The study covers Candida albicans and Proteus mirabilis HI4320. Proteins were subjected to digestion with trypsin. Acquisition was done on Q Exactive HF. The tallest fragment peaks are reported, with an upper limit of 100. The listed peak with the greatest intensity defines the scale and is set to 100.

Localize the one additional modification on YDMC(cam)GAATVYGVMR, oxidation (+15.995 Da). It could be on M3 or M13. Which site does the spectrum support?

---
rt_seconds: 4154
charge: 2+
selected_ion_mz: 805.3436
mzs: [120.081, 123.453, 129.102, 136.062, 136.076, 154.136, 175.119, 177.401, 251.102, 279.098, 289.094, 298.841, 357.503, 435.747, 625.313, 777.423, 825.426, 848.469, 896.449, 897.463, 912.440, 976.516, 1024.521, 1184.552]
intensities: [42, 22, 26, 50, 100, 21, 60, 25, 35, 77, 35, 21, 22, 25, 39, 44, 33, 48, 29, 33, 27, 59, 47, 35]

The site that agrees with y5 at 625.313, y10 at 1024.521 and y11 at 1184.552 is M3 and not M13. Modified at M3: YDM(ox)C(cam)GAATVYGVMR.

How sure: almost certain, 99%
Ion assignments:
175.119 → y1 +R
625.313 → y5
825.426 → y7 +TV
1024.521 → y10 +GAA
1184.552 → y11 +C(cam)
279.098 → b2 +YD
251.102 → a2
289.094 → internal C(cam)GA
136.076 → immonium Y